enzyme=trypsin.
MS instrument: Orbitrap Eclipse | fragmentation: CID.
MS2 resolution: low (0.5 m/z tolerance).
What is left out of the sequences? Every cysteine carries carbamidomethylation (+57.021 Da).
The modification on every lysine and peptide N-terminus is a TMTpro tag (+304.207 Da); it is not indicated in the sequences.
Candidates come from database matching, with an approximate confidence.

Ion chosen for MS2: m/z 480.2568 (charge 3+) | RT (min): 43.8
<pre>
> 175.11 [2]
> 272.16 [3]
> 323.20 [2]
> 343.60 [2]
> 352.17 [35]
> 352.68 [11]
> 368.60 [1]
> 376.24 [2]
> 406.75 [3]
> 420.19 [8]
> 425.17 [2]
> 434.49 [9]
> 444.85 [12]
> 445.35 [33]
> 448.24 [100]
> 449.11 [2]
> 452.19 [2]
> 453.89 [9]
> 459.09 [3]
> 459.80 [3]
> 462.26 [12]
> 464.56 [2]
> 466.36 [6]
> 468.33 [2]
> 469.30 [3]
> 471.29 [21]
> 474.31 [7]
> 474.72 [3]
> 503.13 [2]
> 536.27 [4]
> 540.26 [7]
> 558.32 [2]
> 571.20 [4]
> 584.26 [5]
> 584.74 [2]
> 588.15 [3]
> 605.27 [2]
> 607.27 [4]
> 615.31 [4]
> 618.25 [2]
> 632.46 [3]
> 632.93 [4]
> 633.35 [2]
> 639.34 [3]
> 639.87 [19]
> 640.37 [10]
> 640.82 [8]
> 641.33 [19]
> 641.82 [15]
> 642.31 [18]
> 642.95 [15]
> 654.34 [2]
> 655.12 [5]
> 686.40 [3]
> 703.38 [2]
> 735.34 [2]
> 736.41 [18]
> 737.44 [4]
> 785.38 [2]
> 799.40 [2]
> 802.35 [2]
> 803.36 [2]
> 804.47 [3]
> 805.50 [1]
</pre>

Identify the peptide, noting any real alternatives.
ACAEAGFRPR, 99%

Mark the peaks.
| m/z | ion |
|---|---|
| 352.17 | y_6++ |
| 736.41 | b_4 |
| 584.26 | b_8++ |
| 536.27 | b_2 |
| 607.27 | b_3 |
| 632.93 | b_9++ |
| 737.44 | b_4 M+1 |
| 272.16 | y_2 |
| 632.46 | y_5 |
| 376.24 | b_1 |
| 703.38 | y_6 |

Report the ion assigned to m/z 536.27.
The ion b_2 gives the peak at m/z 536.27; it corresponds to the first 2 residues (AC), charge 1+.

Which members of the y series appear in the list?
y2, y5 and y6.